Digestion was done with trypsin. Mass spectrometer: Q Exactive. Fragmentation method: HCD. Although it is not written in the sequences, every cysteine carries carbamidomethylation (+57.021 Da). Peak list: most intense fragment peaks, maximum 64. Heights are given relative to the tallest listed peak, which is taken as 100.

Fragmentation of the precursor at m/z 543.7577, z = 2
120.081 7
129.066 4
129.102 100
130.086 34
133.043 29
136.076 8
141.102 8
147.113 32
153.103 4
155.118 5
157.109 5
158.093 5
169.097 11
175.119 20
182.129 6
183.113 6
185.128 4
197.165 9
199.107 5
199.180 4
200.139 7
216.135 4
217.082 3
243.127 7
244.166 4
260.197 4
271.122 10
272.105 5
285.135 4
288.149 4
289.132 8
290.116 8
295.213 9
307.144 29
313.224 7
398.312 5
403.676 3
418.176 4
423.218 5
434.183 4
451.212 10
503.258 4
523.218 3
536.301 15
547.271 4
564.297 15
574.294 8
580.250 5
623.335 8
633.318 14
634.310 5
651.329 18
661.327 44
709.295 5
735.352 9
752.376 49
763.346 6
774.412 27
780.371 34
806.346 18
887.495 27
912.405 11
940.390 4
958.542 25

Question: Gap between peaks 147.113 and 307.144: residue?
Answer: A residue mass of 160.031, that of cysteine (C) with carbamidomethylation, matches the observed gap of 160.031.

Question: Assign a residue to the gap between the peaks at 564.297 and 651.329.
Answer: Gap: 87.032 | Match: serine (S) | Residue mass: 87.032

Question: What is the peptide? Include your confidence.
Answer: RMYLSECK
How sure: 0.99

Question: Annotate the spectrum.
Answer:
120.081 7 ?
129.066 4 ?
129.102 100 y1-H2O
130.086 34 y1-NH3
133.043 29 Imm-C(cam)
136.076 8 Imm-Y
141.102 8 ?
147.113 32 y1
153.103 4 ?
155.118 5 ?
157.109 5 ?
158.093 5 ?
169.097 11 ?
175.119 20 ?
182.129 6 ?
183.113 6 ?
185.128 4 ?
197.165 9 ?
199.107 5 ?
199.180 4 ?
200.139 7 ?
216.135 4 ?
217.082 3 ?
243.127 7 ?
244.166 4 ?
260.197 4 ?
271.122 10 b2-NH3
272.105 5 ?
285.135 4 ?
288.149 4 b2
289.132 8 y2-H2O
290.116 8 y2-NH3
295.213 9 ?
307.144 29 y2
313.224 7 ?
398.312 5 ?
403.676 3 ?
418.176 4 y3-H2O
423.218 5 a3
434.183 4 b3-NH3
451.212 10 b3
503.258 4 ?
523.218 3 y4
536.301 15 a4
547.271 4 b4-NH3
564.297 15 b4
574.294 8 ?
580.250 5 ?
623.335 8 a5
633.318 14 b5-H2O
634.310 5 ?
651.329 18 b5
661.327 44 ?
709.295 5 ?
735.352 9 ?
752.376 49 a6
763.346 6 b6-NH3
774.412 27 ?
780.371 34 b6
806.346 18 ?
887.495 27 ?
912.405 11 ?
940.390 4 ?
958.542 25 ?

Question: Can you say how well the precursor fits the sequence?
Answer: Calculation gives m/z 543.7572, hence an error of +1.0 ppm.

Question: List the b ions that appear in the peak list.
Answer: b2, b3, b4, b5 and b6.

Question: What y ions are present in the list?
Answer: y1, y2 and y4.